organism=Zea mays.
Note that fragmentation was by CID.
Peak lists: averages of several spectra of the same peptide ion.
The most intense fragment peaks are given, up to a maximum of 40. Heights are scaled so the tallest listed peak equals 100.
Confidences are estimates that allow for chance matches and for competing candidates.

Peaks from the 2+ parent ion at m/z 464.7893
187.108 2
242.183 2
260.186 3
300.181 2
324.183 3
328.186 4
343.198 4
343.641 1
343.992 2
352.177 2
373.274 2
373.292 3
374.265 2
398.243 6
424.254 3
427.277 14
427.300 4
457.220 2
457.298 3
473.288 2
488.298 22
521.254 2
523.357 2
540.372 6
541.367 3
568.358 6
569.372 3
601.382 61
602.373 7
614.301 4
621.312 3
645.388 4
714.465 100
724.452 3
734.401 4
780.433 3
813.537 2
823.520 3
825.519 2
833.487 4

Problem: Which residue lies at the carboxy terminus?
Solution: Residue: lysine (K).

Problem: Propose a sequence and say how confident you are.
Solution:
* DVLLDLLK (confidence 0.99)

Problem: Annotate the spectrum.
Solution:
- a2, 187.108
- y2-H2O, 242.183
- a3, 300.181
- b3, 328.186
- y3, 373.274
- y4, 488.298
- y5, 601.382
- y6, 714.465
- y7, 813.537

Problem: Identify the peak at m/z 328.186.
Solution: m/z 328.186 represents b3, namely the first 3 residues (DVL), charge 1+.

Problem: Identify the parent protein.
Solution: Glucose-1-phosphate adenylyltransferase large subunit 2, chloroplastic/amyloplastic (AGP2, P55234), residues 309 to 316.

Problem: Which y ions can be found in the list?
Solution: y3, y4, y5, y6 and y7.

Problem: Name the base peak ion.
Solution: m/z 714.465: y6, the last 6 residues (LLDLLK), charge 1+.